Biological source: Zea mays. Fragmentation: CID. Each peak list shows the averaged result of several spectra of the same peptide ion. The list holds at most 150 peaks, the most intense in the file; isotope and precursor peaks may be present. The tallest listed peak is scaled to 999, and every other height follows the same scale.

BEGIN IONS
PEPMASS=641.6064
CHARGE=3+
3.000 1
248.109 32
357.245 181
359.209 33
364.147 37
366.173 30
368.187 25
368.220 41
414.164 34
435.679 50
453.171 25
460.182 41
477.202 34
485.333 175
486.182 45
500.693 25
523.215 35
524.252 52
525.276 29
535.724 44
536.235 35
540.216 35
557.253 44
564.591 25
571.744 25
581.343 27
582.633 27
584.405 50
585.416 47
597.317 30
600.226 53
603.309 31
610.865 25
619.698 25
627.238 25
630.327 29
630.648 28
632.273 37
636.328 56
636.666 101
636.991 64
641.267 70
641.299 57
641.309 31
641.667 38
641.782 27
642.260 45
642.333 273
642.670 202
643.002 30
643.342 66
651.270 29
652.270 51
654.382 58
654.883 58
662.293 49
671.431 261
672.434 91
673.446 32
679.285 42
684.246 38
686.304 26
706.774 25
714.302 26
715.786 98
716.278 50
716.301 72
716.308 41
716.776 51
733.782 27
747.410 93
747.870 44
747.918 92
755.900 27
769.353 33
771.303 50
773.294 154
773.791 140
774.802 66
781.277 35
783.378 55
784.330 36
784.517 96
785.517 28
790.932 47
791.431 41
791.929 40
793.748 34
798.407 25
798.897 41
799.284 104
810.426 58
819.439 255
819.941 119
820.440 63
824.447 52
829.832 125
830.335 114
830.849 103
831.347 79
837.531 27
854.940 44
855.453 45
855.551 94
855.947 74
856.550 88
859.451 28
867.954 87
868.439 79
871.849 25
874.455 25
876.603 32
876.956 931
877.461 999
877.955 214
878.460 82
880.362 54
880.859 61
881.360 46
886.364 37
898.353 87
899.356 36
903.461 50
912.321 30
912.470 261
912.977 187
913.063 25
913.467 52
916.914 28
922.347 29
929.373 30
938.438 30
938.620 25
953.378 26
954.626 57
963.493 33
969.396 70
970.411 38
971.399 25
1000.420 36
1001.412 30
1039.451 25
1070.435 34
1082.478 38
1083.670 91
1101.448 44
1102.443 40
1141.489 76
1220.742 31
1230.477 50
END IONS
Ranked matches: {"YTLDEAETAC(cam)HYYMR": "90%"}
PTMs: carbamidomethylation on C10; Backbone bonds with an ion: 11 of 14; Order taken from the database: Y12-R15
Peak assignments:
y7^2	500.69
y4	632.27
y10^2	651.27
y11-18^2	706.77
y11^2	715.79
y11^2 iso1	716.28
y11^2 iso2	716.78
y5	769.35
y12^2	773.29
y12^2 iso1	773.79
y13^2	829.83
y13^2 iso1	830.34
y13^2 iso2	830.85
y13^2 iso3	831.35
y14-17^2	871.85
y14^2	880.36
y14^2 iso1	880.86
y14^2 iso2	881.36
y6-17	912.32
y6	929.37
y7	1000.42
y7 iso1	1001.41
y8	1101.45
y8 iso1	1102.44
y9	1230.48